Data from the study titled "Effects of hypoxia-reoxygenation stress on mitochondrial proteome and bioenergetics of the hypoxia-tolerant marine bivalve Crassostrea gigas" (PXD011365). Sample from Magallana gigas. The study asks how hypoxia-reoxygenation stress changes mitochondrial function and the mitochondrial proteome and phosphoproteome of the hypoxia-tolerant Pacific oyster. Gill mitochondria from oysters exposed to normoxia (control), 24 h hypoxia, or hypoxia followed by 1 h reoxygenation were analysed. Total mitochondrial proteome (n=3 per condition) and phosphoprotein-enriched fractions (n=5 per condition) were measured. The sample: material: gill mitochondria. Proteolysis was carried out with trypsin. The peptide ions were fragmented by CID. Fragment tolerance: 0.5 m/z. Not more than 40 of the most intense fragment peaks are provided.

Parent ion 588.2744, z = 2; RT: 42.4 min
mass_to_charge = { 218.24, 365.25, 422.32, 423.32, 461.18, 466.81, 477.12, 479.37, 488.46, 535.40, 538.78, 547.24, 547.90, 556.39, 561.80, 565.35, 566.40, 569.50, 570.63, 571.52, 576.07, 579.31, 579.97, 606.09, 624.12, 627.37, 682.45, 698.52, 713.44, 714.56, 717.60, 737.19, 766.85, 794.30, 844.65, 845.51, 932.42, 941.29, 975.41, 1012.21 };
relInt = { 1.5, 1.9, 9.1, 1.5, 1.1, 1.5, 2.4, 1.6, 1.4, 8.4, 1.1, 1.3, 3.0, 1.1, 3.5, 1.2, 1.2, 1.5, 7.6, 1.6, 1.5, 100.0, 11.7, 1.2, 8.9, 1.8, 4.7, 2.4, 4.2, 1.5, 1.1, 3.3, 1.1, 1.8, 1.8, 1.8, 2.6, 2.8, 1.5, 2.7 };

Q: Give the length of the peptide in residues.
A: Its length is 10 residues.

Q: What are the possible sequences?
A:
1) QDSYM[Oxidation]LGFAK, probability 0.99

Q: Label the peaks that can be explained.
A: 218.24 y2 +AK, 422.32 y4 +GF, 535.40 y5 +L, 682.45 y6 +M[Oxidation], 932.42 y8 +SY, 477.12 b4-NH3, 624.12 b5-NH3, 941.29 b8-NH3, 579.31 precursor-H2O^2, 423.32 y4 isotope